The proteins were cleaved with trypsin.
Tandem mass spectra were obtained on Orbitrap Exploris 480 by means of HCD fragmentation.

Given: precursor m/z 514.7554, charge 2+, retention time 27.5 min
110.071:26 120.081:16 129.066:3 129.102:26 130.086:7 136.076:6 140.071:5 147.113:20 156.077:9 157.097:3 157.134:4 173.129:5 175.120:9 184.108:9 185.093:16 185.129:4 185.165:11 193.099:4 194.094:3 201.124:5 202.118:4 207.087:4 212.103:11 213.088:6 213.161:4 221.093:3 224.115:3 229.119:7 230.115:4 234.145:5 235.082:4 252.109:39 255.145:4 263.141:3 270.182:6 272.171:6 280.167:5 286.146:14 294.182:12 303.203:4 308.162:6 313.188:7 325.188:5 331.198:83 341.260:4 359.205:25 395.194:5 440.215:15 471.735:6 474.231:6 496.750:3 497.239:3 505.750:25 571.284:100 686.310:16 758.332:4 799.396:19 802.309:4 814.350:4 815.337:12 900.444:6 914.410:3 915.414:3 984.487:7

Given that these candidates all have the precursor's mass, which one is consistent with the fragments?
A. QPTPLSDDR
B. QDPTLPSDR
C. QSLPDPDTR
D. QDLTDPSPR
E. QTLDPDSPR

Candidate E: QTLDPDSPR.

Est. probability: 0.99
Fragment assignments:
175.12  y1
202.12  a2
212.10  b2-H2O
213.09  b2-NH3
230.12  b2
255.15  y2-NH3
272.17  y2
286.15  y5(2+)
325.19  b3-H2O
359.21  y3
440.22  b4-H2O
474.23  y4
505.75  parent-H2O(2+)
571.28  y5
686.31  y6
799.40  y7
900.44  y8